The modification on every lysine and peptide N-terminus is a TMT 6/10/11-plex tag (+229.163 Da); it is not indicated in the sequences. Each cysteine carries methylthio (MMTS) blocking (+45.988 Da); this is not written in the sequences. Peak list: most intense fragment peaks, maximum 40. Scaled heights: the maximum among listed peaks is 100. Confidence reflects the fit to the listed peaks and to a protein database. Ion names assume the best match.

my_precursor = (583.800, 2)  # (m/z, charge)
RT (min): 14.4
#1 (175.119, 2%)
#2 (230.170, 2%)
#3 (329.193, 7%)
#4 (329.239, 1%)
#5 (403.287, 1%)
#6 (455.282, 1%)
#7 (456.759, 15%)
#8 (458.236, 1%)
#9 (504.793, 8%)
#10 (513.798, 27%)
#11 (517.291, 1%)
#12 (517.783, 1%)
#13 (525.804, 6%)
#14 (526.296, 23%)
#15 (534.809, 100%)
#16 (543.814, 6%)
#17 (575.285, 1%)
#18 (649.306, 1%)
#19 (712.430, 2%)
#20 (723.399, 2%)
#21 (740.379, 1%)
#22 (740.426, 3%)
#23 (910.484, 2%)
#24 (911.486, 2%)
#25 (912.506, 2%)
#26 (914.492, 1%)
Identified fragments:
- 534.809: precursor-H3PO4^2
- 329.193: y3
- 740.426: b5-H3PO4
- 230.170: intact tag
- 175.119: y1
- 329.239: b1
- 740.379: y7-H3PO4
- 575.285: precursor-NH3^2
- 455.282: b3-H3PO4
- 458.236: y4
Candidate: VGS[+79.9663]REPGR
Confidence in the match: 0.99
Monoisotopic mass: 1165.5808 Da
Matched intensity: 55%
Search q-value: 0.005

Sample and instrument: Source species: Mus musculus. The sample: strain: C57BL/6J; material: quadriceps muscle; extract: TiO2 phosphopeptide enrichment (acetyl-lysine flow-through); sex: male; mixed groups: young, aged, aged + Corylin, pooled reference. Protease: trypsin. Measured on Orbitrap Fusion Lumos.